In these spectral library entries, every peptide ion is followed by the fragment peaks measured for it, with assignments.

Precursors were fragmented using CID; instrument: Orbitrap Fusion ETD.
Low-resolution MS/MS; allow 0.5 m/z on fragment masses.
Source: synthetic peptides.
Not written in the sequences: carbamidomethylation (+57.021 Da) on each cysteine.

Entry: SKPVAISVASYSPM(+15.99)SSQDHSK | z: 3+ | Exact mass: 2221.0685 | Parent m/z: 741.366
216.10/0.022 484.42/0.017 508.24/0.017 516.67/0.028 517.34/0.020 560.28/0.020 566.97/0.027 648.44/0.018 663.99/0.027 665.19/0.019
666.32/0.020 669.95/0.209 [y19+++] 671.22/0.018 677.43/0.024 684.05/0.024 685.37/0.027 [y12++] 687.63/0.017 688.53/0.017 692.54/0.022 696.13/0.018
697.35/0.031 698.41/0.020 699.44/0.035 705.43/0.019 706.38/0.020 708.55/0.051 709.58/0.038 710.52/0.020 711.56/0.018 713.36/0.039
714.52/0.028 720.20/0.068 721.02/0.047 723.39/0.115 724.31/0.061 725.37/0.022 726.57/0.017 727.61/0.019 729.42/0.032 730.17/0.041
732.63/0.165 733.42/0.049 784.50/0.019 808.30/0.029 814.09/0.047 [y15++] 862.53/0.017 870.38/0.023 [y16++] 871.06/0.032 906.12/0.062 [y17++] 907.00/0.024
955.69/0.021 [y18++] 967.70/0.021 972.20/0.053 973.13/0.026 986.59/0.022 995.14/0.072 995.99/0.037 1004.23/1.000 [y19++] 1005.03/0.336 1006.09/0.024
1032.44/0.033 [y9] 1033.44/0.020 [y9 isotope] 1119.49/0.023 [y10] 1120.50/0.018 [y10 isotope]
END
Est. probability: 99%

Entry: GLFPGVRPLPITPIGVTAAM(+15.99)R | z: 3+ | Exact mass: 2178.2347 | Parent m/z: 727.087
393.20/0.144 [y3] 464.25/0.186 [y4] 466.28/0.787 [y9++] 466.93/0.323 516.74/0.158 [y10++] 517.34/0.094 529.40/0.068 565.26/0.277 [y5] 566.30/0.086 [y5 isotope] 574.39/0.085 [b11++]
615.43/0.073 621.60/0.337 [y18+++ or y12++] 622.48/0.073 625.10/0.614 [b12++] 626.11/0.095 642.21/0.066 651.48/0.156 657.39/0.158 658.43/0.149 660.43/0.083
664.45/0.238 [y6 or b13-H2O++] 665.27/0.119 670.55/0.256 671.35/0.073 673.57/0.120 [b13++] 698.40/0.093 699.45/0.092 700.17/0.097 702.04/0.090 703.08/0.079
704.39/0.072 [y7-NH3] 705.59/0.171 706.81/0.078 708.46/0.191 709.34/0.281 [b7-H2O] 710.42/0.130 712.63/0.163 715.33/0.193 716.32/0.075 718.16/0.292
719.07/0.071 721.34/0.270 [y7] 758.77/0.242 [b15++] 768.96/0.077 808.21/0.432 [b16++] 809.06/0.082 830.63/0.071 834.45/0.070 [y8] 853.76/0.077 858.74/0.387 [b17++]
869.51/0.103 884.79/0.145 885.68/0.158 894.22/0.312 [b18++] 894.99/0.089 924.59/0.081 929.74/0.107 [b19++] 931.69/1.000 [y18++] 932.55/0.402 937.60/0.070 [b9]
1147.66/0.101 [b11] 1248.71/0.393 [b12] 1249.66/0.289 [b12 isotope] 1250.73/0.090
END
Est. probability: 99%

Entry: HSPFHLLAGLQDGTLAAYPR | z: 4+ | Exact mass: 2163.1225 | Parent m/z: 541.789
272.18/0.069 [y2] 289.29/0.030 303.64/0.041 345.86/0.079 360.37/0.096 [b6++] 416.89/0.071 435.24/0.326 [y3] 436.25/0.078 [y3 isotope] 452.45/0.098 [b8++] 458.86/0.038
477.23/0.028 480.65/0.044 483.05/0.053 486.44/0.121 492.56/0.208 [b14+++] 506.32/0.445 [y4] 507.29/0.128 [y4 isotope] 508.80/0.166 514.82/0.353 518.21/0.114
519.34/0.031 520.80/0.040 522.64/0.045 524.07/1.000 524.75/0.345 525.98/0.052 526.72/0.055 527.85/0.048 528.78/0.054 530.06/0.201 [b15+++]
530.73/0.073 533.14/0.721 535.90/0.049 547.90/0.111 553.76/0.445 [b16+++] 554.39/0.192 571.63/0.076 577.40/0.910 [y5] 578.20/0.363 [y5 isotope] 579.27/0.044
601.48/0.039 622.46/0.043 631.80/0.089 [y12++ or b18+++] 641.70/0.034 649.92/0.028 657.91/0.056 659.02/0.078 687.52/0.033 690.35/0.059 [y6] 691.38/0.038
698.95/0.059 699.96/0.030 714.61/0.060 715.61/0.048 729.06/0.211 [b14-H2O++] 730.06/0.061 738.07/0.341 [b14++] 739.00/0.087 785.57/0.055 794.60/0.110 [b15++]
795.56/0.046 830.25/0.054 831.15/0.026 865.71/0.031
END
Est. probability: 99%

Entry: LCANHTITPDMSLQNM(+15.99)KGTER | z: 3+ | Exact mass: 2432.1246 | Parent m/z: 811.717
462.23/0.057 [y4] 590.38/0.051 596.36/0.046 [b5] 624.03/0.048 653.36/0.041 656.00/0.150 [y11++] 656.98/0.033 662.53/0.045 673.33/0.029 679.39/0.030
697.31/0.071 [b6] 709.58/0.034 715.20/0.054 720.79/0.057 721.49/0.029 725.60/0.035 729.72/0.036 730.44/0.035 737.35/0.030 [y6] 747.55/0.050
753.09/0.040 761.79/0.064 762.52/0.077 768.38/0.041 774.29/0.080 775.35/0.034 776.16/0.037 778.73/0.075 779.57/0.051 780.55/0.083
781.54/0.040 784.61/0.229 785.25/0.159 787.46/0.036 790.73/1.000 792.23/0.068 793.43/0.088 [b7-NH3] 794.37/0.105 795.40/0.032 797.16/0.031
800.01/0.097 800.61/0.108 802.63/0.082 803.50/0.044 837.17/0.027 851.37/0.055 [y7] 869.12/0.107 [y15++] 887.67/0.055 893.42/0.038 [b8-H2O] 911.46/0.067 [b8]
912.41/0.031 [b8 isotope] 919.66/0.184 [y16++] 920.49/0.054 962.46/0.029 [y8-NH3] 979.53/0.089 [y8] 988.14/0.111 [y17++] 989.05/0.032 1045.23/0.040 1061.50/0.037 1062.51/0.044
1063.49/0.031 1080.68/0.074 1081.55/0.033 1123.51/0.056 [b10]
END
Est. probability: 95%